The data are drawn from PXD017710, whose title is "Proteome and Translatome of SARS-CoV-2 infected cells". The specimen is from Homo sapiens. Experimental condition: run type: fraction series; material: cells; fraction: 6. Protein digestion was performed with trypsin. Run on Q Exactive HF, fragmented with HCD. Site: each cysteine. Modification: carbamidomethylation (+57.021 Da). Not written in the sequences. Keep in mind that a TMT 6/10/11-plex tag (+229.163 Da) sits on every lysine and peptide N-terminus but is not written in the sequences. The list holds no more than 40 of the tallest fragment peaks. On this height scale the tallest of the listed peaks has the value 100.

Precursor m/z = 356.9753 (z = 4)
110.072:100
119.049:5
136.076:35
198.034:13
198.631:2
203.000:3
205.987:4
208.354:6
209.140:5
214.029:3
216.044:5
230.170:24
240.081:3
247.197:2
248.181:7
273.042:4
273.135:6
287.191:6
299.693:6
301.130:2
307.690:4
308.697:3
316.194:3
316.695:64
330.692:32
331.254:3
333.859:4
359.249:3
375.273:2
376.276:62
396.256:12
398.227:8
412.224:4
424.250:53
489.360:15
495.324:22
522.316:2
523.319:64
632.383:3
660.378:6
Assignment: GHVHYLIK [99%]
PTMs: only the fixed ones
Calculated monoisotopic mass: 1423.8705 Da
Error: +1.1 ppm
Matched intensity: 73%
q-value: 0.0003
Source protein: Chromodomain-helicase-DNA-binding protein 4 (CHD4, Q14839)
Position in protein: 636-643
Species: Homo sapiens
Neutral mass: 1423.872 Da
Order not fixed by the main ion series: none
What each peak is: immonium H = 110.072, immonium Y = 136.076, intact tag = 230.170, int(HY-28) = 273.135, b1 = 287.191, int(HY) = 301.130, b4(2+) = 330.692, y1-17 = 359.249, y1 = 376.276, a2 = 396.256, b5(2+) = 412.224, b2 = 424.250, y2 = 489.360, a3 = 495.324, b3 = 523.319, a4 = 632.383, b4 = 660.378